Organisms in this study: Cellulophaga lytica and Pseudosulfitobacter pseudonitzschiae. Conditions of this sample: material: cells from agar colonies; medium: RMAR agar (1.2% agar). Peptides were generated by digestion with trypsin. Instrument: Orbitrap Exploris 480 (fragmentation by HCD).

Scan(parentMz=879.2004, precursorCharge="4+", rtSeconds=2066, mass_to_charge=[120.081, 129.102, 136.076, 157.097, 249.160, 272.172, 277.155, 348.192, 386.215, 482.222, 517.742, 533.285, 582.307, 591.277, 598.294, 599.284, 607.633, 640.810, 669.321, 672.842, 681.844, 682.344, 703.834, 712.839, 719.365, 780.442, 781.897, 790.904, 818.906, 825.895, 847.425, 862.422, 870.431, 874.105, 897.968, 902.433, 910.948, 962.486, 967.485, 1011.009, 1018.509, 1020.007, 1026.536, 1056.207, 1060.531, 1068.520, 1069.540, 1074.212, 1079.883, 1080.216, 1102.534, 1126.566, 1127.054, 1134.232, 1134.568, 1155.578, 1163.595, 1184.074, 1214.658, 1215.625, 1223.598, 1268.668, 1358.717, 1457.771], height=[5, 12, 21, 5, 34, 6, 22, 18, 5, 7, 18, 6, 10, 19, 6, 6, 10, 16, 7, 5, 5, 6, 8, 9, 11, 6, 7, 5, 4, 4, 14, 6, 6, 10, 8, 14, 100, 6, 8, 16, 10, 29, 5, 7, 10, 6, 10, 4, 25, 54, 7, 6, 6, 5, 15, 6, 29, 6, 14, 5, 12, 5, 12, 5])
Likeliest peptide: IYAIYRPNGGSTSLSLPSGNNKYNVQWFNPR
Conf.: confident, 99%
Modified residues: none; Formula: C159H237N45O46; Precursor error: +3.9 ppm; Matched intensity: 60%; Bond coverage: 17 of 30; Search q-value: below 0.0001; Observed mass: 3512.772 Da
Identified fragments:
- y2, 272.172
- y3, 386.215
- y4, 533.285
- y5, 719.365
- y6, 847.425
- y8, 1060.531
- y9, 1223.598
- y13 2+, 818.906
- y14 2+, 862.422
- y15 2+, 910.948
- y15 3+, 607.633
- y16 2+, 967.485
- y17 2+, 1011.009
- y27 3+, 1018.509
- y28 3+, 1056.207
- y29 3+, 1079.883
- y30 3+, 1134.232
- b2, 277.155
- b3, 348.192
- b6, 780.442
- b15 2+, 790.904
- y15-NH3 2+, 902.433
- b13-H2O 2+, 681.844
- b13-NH3 2+, 682.344
- b15-H2O 2+, 781.897
- a2, 249.160
- PSGNNK internal, 598.294
- F immonium, 120.081
- Y immonium, 136.076
- y29 3+ iso1, 1080.216
- y30 3+ iso1, 1134.568